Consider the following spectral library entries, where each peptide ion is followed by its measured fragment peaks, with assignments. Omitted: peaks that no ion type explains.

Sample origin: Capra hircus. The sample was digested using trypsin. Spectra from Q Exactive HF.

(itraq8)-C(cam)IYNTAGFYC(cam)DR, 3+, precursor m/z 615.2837
112.0872|8 <R-NH3 immonium>
133.0432|12 <C(cam) immonium>
136.0758|100 <Y immonium>
158.0937|8 <y(1)-NH3>
175.1191|44 <y(1)>
433.1489|10 <y(3)-NH3>
450.1784|11 <y(3)>
465.2393|60 <b(1)>
550.3303|8 <a(2)>
578.3217|28 <b(2)>
613.2393|11 <y(4)>
741.3910|15 <b(3)>
817.3312|21 <y(6)>
855.4293|8 <b(4)>
888.3679|13 <y(7)>
Posterior probability: 99%

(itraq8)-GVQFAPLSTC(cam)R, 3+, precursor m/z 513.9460
101.0710|47 <Q immonium>
112.0871|10 <R-NH3 immonium>
133.0432|12 <C(cam) immonium>
158.0930|8 <y(1)-NH3>
175.1193|22 <y(1)>
183.1496|36 <int(PL-CO)>
211.1445|21 <int(PL)>
298.1785|6 <int(PLS)>
305.2098|18 <cleaved tag>
318.1230|15 <y(2)-NH3>
362.2304|80 <b(1)>
367.1875|10 <y(6)²⁺>
433.3051|25 <a(2)>
436.1929|8 <y(3)>
461.2998|76 <b(2)>
523.2300|37 <y(4)>
561.3651|11 <a(3)>
589.3575|100 <b(3)>
636.3140|20 <y(5)>
708.4312|9 <a(4)>
716.3398|14 <y(6)-NH3>
733.3652|93 <y(6)>
736.4351|12 <b(4)>
804.4023|6 <y(7)>
Posterior probability: 99%

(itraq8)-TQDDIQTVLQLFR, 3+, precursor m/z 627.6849
101.0713|30 <Q immonium>
175.1192|32 <y(1)>
242.1486|26 <int(IQ)>
406.2537|20 <b(1)>
563.3254|17 <y(4)>
649.3375|16 <b(3)>
676.4137|33 <y(5)>
764.3761|100 <b(4)>
775.4888|21 <y(6)>
876.5328|30 <y(7)>
987.5602|23 <y(8)-NH3>
Posterior probability: 99%